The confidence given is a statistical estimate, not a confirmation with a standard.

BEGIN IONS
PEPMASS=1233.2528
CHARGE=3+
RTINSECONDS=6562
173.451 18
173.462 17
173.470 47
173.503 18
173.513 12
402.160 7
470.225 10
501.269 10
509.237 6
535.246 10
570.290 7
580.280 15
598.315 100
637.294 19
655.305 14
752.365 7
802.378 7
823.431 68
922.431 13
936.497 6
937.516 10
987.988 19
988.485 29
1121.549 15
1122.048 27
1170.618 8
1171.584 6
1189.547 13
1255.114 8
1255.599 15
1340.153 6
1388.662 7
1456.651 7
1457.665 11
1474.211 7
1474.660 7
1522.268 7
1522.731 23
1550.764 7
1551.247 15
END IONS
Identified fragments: 501.269 -> y4; 598.315 -> y5 +P; 823.431 -> y7 +PQ; 936.497 -> y8 +L; 1170.618 -> y10 +SF; 987.988 -> y18(2+); 1121.549 -> y21(2+) +P(+15.99)PG; 1255.114 -> y24(2+) +PP(+15.99)G; 1340.153 -> y26(2+) +P(+15.99)G; 1388.662 -> y27(2+) +P; 1550.764 -> y31(2+); 402.160 -> b5; 655.305 -> b8 +PVG; 752.365 -> b9 +P; 922.431 -> b11 +P(+15.99)G; 1189.547 -> b14 +PP(+15.99)G; 1456.651 -> b17 +PP(+15.99)G; 580.280 -> b7-H2O; 637.294 -> b8-H2O; 988.485 -> y18(2+) M+1; 1122.048 -> y21(2+) M+1; 1457.665 -> b17 M+1
Best hit: TGDAGPVGPP(+15.99)GPP(+15.99)GPP(+15.99)GP(+15.99)PGPPSGGFDFSFLPQPPQEK (outside chance); or TGDAGPVGPP(+15.99)GPP(+15.99)GP(+15.99)PGPP(+15.99)GPPSGGFDFSFLPQPPQEK (outside chance)
Measured neutral mass: 3696.737 Da

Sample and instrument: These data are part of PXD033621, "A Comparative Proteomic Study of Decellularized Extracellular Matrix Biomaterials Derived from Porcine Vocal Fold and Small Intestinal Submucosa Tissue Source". Species sampled: Sus scrofa. Sample conditions: material: small intestinal submucosa; treatment: decellularized (commercial). Cleaved with trypsin. The instrument used was Orbitrap Fusion.